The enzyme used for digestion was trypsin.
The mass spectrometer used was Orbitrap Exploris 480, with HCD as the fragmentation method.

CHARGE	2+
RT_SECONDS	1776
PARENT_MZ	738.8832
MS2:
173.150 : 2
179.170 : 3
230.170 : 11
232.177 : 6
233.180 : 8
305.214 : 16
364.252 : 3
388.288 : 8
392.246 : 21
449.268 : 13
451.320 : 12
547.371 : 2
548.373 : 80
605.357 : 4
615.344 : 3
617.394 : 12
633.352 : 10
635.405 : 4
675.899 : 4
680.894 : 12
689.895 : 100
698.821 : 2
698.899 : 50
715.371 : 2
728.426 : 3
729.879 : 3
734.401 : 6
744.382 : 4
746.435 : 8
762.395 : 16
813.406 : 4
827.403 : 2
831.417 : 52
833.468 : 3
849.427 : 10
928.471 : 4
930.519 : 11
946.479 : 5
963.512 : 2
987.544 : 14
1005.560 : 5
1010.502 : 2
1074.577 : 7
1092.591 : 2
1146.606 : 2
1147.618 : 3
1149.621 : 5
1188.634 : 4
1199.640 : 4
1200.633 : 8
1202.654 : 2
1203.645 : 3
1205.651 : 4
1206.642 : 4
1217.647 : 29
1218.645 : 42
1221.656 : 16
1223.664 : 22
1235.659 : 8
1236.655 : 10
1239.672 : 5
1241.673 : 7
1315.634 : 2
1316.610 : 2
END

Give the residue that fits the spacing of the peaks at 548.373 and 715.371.
Observed 166.998, residue mass 166.998, matched to serine (S) with phosphorylation.

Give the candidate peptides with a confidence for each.
[TMTpro]-SGPSES[Phospho]PK[TMTpro]
Chance of being right: 99%

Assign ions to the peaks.
305.214 cleaved tag; 364.252 a1; 392.246 b1; 449.268 b2; 451.320 y1; 548.373 y2; 605.357 a4; 615.344 b4-H2O; 617.394 y3-H3PO4; 633.352 b4; 689.895 precursor-H3PO4^2+; 715.371 y3; 729.879 precursor-H2O^2+; 734.401 a5; 744.382 b5-H2O; 746.435 y4-H3PO4; 762.395 b5; 831.417 b6-H3PO4; 833.468 y5-H3PO4; 928.471 b7-H3PO4; 930.519 y6-H3PO4; 987.544 y7-H3PO4

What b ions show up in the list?
b1, b2, b4 and b5.

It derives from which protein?
Chromosome alignment-maintaining phosphoprotein 1 (CHAMP1, Q96JM3), residues 502 to 509.

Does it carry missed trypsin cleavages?
The peptide contains none.

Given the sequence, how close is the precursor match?
Calculated m/z 738.8832 implies an error of 0.0 ppm.